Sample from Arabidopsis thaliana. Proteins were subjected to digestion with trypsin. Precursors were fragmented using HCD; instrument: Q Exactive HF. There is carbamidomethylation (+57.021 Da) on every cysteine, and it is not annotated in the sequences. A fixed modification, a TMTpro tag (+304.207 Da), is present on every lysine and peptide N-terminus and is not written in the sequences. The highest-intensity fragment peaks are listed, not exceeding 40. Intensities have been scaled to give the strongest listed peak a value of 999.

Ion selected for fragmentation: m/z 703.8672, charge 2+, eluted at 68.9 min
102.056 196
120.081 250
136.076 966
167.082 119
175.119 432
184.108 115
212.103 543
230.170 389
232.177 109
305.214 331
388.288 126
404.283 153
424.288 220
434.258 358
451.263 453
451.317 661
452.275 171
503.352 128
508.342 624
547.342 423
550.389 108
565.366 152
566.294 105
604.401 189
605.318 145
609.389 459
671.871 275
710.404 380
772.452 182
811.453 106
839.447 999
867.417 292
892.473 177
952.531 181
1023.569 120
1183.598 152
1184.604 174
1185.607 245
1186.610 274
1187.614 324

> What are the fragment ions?
- 102.06: immonium E
- 120.08: immonium F
- 136.08: immonium Y
- 175.12: y1
- 305.21: cleaved tag
- 424.29: a1
- 451.26: y3
- 452.28: b1
- 565.37: b2
- 566.29: y4
- 671.87: precursor-CH4SO(2+)
- 892.47: b5-CH4SO

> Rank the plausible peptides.
FLM(ox)EDLYR
Conf.: almost certain

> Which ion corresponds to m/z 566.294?
Identity of m/z 566.294: y4 - the last 4 residues (DLYR), charge 1+.